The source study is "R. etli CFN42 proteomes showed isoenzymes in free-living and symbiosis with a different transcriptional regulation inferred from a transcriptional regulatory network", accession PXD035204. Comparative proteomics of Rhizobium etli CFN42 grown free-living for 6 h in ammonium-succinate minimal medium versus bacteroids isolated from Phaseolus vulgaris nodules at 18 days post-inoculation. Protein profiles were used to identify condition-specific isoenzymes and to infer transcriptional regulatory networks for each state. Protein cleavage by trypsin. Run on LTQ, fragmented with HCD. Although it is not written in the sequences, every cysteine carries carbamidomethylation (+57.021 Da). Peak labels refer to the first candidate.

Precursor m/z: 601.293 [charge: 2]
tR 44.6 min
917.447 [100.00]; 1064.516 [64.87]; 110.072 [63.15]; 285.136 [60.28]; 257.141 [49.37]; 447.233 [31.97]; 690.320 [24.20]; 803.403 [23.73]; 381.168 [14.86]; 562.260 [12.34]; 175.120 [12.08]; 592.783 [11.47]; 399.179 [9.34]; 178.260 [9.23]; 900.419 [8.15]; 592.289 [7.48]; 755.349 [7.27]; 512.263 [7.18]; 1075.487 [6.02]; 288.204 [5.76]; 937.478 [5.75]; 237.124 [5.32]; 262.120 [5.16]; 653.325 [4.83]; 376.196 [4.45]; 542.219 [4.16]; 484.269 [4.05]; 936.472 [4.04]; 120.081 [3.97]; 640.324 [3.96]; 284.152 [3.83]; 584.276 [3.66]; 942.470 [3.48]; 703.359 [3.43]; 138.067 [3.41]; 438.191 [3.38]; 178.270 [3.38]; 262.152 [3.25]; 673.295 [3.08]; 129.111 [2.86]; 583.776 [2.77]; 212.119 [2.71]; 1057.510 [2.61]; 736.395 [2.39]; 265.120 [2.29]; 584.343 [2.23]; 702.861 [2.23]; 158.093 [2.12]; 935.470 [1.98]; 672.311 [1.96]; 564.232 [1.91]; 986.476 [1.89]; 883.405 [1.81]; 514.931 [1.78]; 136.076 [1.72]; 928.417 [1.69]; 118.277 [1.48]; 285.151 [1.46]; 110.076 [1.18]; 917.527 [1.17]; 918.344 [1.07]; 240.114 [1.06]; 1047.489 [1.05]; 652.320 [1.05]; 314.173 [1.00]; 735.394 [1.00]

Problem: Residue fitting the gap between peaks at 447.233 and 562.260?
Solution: The interval measures 115.027 and matches aspartate (D), residue mass 115.027.

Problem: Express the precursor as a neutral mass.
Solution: M = (m/z − 1.00728) × 2 = 1200.571 Da.

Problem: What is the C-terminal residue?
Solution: The residue is arginine (R).

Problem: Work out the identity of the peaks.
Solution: 110.072 is imm H, 120.081 is imm F, 158.093 is y1-NH3, 175.120 is y1, 257.141 is a2, 262.120 is int. FN, 262.152 is y2, 285.136 is b2, 376.196 is y4, 381.168 is b3-H2O, 399.179 is b3, 447.233 is y5, 484.269 is a4, 512.263 is b4, 562.260 is y6, 592.289 is precursor-H2O^2+, 592.783 is precursor-NH3^2+, 640.324 is b5, 672.311 is y7-H2O, 673.295 is y7-NH3, 690.320 is y7, 755.349 is b6, 803.403 is y8, 883.405 is b8, 900.419 is y9-NH3, 917.447 is y9, 1047.489 is y10-NH3, 1064.516 is y10

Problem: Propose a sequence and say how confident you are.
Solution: {"HFNIQDAGGSR": 0.99}

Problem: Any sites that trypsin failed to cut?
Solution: No missed cleavages.

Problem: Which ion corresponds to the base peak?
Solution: You are looking at y9 at m/z 917.447, which corresponds to the last 9 residues (NIQDAGGSR), charge 1+.

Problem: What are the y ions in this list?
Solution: y1, y2, y4, y5, y6, y7, y8, y9 and y10.